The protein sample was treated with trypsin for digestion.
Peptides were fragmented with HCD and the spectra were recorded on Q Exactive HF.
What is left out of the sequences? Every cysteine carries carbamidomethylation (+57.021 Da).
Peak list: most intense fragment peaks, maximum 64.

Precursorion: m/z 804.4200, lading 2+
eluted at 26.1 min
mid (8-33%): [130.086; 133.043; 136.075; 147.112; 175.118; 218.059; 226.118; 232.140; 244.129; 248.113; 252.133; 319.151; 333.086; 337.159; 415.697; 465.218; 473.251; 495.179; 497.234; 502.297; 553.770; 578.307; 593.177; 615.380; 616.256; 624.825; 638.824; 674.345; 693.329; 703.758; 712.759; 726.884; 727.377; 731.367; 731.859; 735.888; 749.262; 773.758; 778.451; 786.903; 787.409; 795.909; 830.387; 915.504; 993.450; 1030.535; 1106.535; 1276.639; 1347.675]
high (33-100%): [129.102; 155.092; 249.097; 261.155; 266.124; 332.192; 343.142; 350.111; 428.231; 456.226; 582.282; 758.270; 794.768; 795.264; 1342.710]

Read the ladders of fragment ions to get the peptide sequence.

Precursor m/z 804.4200, charge 2+, neutral mass 1606.825 Da.

y ladder, starting at 19.018 for water plus a proton, read from the C-terminus:
y1 147.112: +128.094 = K
y2 261.155: +114.043 = N
y3 332.192: +71.037 = A
y5 502.297: +170.105 = a gap that fits A + V, or G + L/I (order open)
y6 615.380: +113.083 = L/I
y7 778.451: +163.071 = Y
y8 915.504: +137.053 = H
y9 1030.535: +115.031 = D
y ion 1342.710: +312.175 = residues left unassigned
Intact peptide (MH+) less the final y ion: 265.12 = a gap that fits H + Q (order open)

For the b series, read from the N-terminus and start from a proton (1.007):
b2 266.124: +265.117 = a gap that fits H + Q (order open)
b3 337.159: +71.035 = A
b4 465.218: +128.059 = Q
b5 578.307: +113.089 = L/I
b6 693.329: +115.022 = D
b7 830.387: +137.058 = H
b8 993.450: +163.063 = Y
b9 1106.535: +113.085 = L/I
b11 1276.639: +170.104 = a gap that fits A + V, or G + L/I (order open)
b12 1347.675: +71.036 = A
Remaining mass between the last b ion and MH+ - H2O: 242.15 = a gap that fits K + N (order open)

These steps get as far as (265.117 Da)AQLDHYL(170.104 Da)ANK, leaving the gaps open. Leu and Ile weigh the same, so both are written L.

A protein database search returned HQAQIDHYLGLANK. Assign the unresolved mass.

HQ accounts for the 265.117 gap (calc. 265.117).
GL accounts for the 170.104 gap (calc. 170.106).
Its calculated mass is 1606.822 Da, and the precursor gives 1606.825.

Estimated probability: 99%
Assignments:
mz,ion
266.124,b_2
249.097,b_2-NH3
582.282,b_10^2
261.155,y_2
129.102,y_1-H2O
1342.710,y_12
332.192,y_3
502.297,y_5
415.697,b_7^2
915.504,y_8
693.329,b_6
147.112,y_1
319.151,b_3-H2O
136.075,Y immonium
465.218,b_4
615.380,y_6
727.377,y_13-NH3^2
497.234,b_8^2
337.159,b_3
553.770,b_9^2
638.824,b_11^2
248.113,b_2-H2O
993.450,b_8
244.129,y_2-NH3
778.451,y_7
830.387,b_7
1030.535,y_9
674.345,b_12^2
1106.535,b_9
795.909,parent-NH3^2
578.307,b_5
1347.675,b_12
130.086,y_1-NH3
726.884,y_13-H2O^2
1276.639,b_11
735.888,y_13^2
731.367,b_13^2